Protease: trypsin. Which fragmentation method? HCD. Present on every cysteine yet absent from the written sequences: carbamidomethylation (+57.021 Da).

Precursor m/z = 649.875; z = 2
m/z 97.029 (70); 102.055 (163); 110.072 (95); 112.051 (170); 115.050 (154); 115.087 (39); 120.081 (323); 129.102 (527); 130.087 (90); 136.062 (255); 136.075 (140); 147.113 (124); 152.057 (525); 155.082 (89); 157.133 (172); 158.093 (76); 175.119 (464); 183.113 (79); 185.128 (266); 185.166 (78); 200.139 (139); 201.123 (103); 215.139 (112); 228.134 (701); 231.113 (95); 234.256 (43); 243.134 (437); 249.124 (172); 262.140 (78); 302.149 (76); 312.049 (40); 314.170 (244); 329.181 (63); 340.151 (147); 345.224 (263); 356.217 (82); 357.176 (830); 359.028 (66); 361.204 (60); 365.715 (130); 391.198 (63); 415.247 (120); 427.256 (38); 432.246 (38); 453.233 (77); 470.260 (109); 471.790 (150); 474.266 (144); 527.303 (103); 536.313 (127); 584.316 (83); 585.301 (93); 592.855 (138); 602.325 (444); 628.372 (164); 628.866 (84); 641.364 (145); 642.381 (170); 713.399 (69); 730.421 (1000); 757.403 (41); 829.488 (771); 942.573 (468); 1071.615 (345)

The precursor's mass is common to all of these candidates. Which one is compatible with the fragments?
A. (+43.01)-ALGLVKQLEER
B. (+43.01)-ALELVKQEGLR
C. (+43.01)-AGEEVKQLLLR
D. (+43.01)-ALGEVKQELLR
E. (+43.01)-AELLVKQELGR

(+43.01)-ALELVKQEGLR, candidate B.

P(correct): 0.99
Matched peaks:
imm(E): 102.055
b1: 115.050
y1-NH3: 158.093
y1: 175.119
a2: 200.139
int LE-CO: 215.139
b2: 228.134
int LE: 243.134
a3: 329.181
y3: 345.224
int LEL: 356.217
b3: 357.176
y6^2+: 365.715
y7^2+: 415.247
b4: 470.260
y8^2+: 471.790
y4: 474.266
y9-H2O^2+: 527.303
y9^2+: 536.313
y5-H2O: 584.316
y5-NH3: 585.301
y10^2+: 592.855
y5: 602.325
prec-NH3^2+: 641.364
y6-NH3: 713.399
y6: 730.421
y7: 829.488
y8: 942.573
y9: 1071.615